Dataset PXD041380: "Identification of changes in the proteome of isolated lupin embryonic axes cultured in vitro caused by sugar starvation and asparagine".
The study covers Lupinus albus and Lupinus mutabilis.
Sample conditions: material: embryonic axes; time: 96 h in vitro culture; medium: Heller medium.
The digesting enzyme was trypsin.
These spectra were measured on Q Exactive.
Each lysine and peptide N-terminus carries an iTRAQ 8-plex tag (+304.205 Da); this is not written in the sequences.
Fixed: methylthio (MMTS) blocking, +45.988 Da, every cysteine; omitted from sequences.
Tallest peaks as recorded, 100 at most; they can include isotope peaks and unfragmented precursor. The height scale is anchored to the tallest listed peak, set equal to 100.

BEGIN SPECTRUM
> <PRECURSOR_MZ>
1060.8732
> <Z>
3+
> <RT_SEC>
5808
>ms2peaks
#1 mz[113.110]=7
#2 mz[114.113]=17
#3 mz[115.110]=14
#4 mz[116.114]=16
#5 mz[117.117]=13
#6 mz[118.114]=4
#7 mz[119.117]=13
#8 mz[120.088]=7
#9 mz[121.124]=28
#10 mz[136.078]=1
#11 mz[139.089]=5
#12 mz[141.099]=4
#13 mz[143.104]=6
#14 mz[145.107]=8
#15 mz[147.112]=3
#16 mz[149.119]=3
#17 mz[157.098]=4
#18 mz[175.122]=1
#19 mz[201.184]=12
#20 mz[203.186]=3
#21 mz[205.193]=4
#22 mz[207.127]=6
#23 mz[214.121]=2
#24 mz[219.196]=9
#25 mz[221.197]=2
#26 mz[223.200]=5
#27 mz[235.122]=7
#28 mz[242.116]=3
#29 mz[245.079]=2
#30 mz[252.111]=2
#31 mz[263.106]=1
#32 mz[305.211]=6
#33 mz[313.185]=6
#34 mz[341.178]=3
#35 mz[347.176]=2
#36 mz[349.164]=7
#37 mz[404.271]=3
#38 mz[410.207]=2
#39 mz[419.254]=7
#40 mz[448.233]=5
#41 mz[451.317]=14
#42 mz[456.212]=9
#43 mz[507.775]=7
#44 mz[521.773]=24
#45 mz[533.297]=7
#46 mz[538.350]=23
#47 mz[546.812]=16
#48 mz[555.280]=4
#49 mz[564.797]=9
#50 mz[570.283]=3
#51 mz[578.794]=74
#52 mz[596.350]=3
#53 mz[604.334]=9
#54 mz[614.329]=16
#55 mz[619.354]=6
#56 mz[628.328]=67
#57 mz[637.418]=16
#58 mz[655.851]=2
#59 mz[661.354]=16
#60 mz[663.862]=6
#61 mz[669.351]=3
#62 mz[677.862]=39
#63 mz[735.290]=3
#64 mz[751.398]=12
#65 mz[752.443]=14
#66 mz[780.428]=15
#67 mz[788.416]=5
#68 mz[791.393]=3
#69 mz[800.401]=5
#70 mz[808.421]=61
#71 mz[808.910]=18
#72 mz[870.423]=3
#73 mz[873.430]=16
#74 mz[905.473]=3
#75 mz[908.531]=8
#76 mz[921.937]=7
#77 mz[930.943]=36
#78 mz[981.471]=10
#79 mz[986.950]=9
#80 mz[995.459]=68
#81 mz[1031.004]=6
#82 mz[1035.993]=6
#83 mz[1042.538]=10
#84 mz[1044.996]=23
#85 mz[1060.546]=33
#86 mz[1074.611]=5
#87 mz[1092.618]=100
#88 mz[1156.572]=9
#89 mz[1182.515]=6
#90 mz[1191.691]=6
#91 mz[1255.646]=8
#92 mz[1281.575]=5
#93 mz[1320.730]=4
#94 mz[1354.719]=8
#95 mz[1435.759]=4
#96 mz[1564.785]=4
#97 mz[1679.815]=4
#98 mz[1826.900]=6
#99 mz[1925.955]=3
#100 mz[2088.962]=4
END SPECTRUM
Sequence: NNAGFPHNVVFDEDEIP[Oxidation]GGVDVSK (moderate, 70%)
What each peak is: 113.110 tag reporter, 114.113 tag reporter, 115.110 tag reporter, 116.114 tag reporter, 117.117 tag reporter, 118.114 tag reporter, 119.117 tag reporter, 157.098 internal-GV, 252.111 internal-HN, 305.211 whole tag, 313.185 internal-NVV, 349.164 internal-PHN, 419.254 b(1), 448.233 internal-PHNV, 451.317 y(1), 521.773 b(7)^2, 533.297 b(2), 538.350 y(2), 570.283 b(8)-NH3^2, 578.794 b(8)^2, 596.350 y(9)^2, 604.334 b(3), 628.328 b(9)^2, 637.418 y(3), 661.354 b(4), 669.351 b(10)-NH3^2, 677.862 b(10)^2, 751.398 b(11)^2, 752.443 y(4), 780.428 a(5), 791.393 b(5)-NH3, 800.401 b(12)-NH3^2, 808.421 b(5), 808.910 b(12)^2, 873.430 b(13)^2, 905.473 b(6), 908.531 y(6), 921.937 b(14)-H2O^2, 930.943 b(14)^2, 986.950 b(15)-NH3^2, 995.459 b(15)^2, 1042.538 b(7), 1156.572 b(8), 1191.691 y(9), 1255.646 b(9), 1320.730 y(10), 1354.719 b(10), 1435.759 y(11), 1564.785 y(12), 1679.815 y(13), 1826.900 y(14), 1925.955 y(15)